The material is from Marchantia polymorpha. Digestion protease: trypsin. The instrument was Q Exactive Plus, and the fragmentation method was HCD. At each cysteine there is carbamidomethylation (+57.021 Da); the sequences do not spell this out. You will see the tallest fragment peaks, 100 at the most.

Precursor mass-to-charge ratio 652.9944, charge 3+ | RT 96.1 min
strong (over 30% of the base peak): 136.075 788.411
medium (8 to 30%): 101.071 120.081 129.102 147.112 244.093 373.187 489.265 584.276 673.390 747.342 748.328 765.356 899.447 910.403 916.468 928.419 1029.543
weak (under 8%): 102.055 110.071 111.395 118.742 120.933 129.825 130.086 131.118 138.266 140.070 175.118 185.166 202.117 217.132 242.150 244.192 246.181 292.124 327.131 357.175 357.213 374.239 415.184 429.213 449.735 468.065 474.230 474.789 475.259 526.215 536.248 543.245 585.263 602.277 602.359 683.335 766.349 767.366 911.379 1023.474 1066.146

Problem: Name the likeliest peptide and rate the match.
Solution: QTPFQYYLQDALDQVK (99%)

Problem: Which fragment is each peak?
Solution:
| m/z | ion |
|---|---|
| 101.071 | a1 |
| 120.081 | imm(F) |
| 129.102 | y1-H2O |
| 130.086 | y1-NH3 |
| 136.075 | imm(Y) |
| 147.112 | y1 |
| 202.117 | a2 |
| 242.150 | internal-LQ |
| 244.093 | internal-QD |
| 246.181 | y2 |
| 327.131 | internal-YY |
| 357.175 | internal-LQD |
| 357.213 | y3-NH3 |
| 373.187 | internal-PFQ |
| 374.239 | y3 |
| 415.184 | internal-DALD |
| 449.735 | y8-H2O++ |
| 474.230 | b4 |
| 489.265 | y4 |
| 536.248 | internal-PFQY |
| 584.276 | b5-H2O |
| 585.263 | b5-NH3 |
| 673.390 | y6 |
| 747.342 | b6-H2O |
| 748.328 | b6-NH3 |
| 765.356 | b6 |
| 788.411 | y7 |
| 899.447 | y8-NH3 |
| 910.403 | b7-H2O |
| 916.468 | y8 |
| 928.419 | b7 |
| 1029.543 | y9 |

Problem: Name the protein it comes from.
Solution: Cytochrome b-c1 complex subunit 7 (AXG93_939s1360, A0A176VP82), residues 138 to 153; number of other genes with the same peptide: 1.

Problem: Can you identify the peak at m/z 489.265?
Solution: The signal at m/z 489.265 is annotated y4: the last 4 residues (DQVK), charge 1+.